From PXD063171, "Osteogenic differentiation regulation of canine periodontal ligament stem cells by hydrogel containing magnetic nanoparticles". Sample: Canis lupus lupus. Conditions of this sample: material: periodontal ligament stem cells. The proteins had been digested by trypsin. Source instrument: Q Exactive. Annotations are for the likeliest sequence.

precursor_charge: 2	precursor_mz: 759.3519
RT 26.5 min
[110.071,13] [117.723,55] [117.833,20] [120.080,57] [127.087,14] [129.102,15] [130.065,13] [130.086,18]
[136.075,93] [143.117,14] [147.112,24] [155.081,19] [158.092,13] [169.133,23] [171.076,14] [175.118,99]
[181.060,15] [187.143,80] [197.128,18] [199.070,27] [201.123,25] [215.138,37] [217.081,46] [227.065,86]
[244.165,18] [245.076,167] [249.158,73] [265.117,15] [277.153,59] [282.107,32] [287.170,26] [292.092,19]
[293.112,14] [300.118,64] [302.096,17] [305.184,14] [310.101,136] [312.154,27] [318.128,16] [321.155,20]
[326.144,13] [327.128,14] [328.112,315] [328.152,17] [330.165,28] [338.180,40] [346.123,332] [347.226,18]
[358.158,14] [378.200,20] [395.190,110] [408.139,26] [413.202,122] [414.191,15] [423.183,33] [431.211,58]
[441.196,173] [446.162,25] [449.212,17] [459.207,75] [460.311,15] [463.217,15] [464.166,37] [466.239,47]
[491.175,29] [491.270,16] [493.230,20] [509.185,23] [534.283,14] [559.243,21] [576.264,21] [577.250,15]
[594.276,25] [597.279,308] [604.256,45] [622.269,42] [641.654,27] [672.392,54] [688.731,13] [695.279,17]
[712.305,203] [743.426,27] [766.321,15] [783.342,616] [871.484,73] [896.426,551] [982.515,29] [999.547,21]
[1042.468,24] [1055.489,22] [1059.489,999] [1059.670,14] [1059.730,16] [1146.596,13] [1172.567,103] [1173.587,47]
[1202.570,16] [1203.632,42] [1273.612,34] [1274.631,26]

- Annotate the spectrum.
  175.118 y1 +R; 338.180 y2 +Y; 466.239 y3 +Q; 597.279 y4 +M; 712.305 y5 +D; 783.342 y6 +A; 896.426 y7 +I; 1059.489 y8 +Y; 1172.567 y9 +I; 1273.612 y10 +T; 245.076 b2 +ED; 346.123 b3 +T; 459.207 b4 +I; 622.269 b5 +Y; 158.092 y1-NH3; 321.155 y2-NH3; 449.212 y3-NH3; 695.279 y5-NH3; 766.321 y6-NH3; 1042.468 y8-NH3; 227.065 b2-H2O; 328.112 b3-H2O; 441.196 b4-H2O; 604.256 b5-H2O; 217.081 a2; 318.128 a3; 431.211 a4; 594.276 a5; 187.143 internal TI-CO; 197.128 internal TI-H2O; 215.138 internal TI; 249.158 internal IY-CO; 277.153 internal IY; 312.154 internal DTI-H2O; 330.165 internal DTI; 378.200 internal TIY; 463.217 internal YIAD; 493.230 internal DTIY; 136.075 Y immonium

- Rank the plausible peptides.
  * EDTIYIADMQYR (99%)
Probable second peptide in the scan: GSGIGFQGAAPDISIK (2+), giving 147.112 y1; 347.226 y3; 460.311 y4; 672.392 y6; 743.426 y7; 871.484 y9; 999.547 y10; 1203.632 y12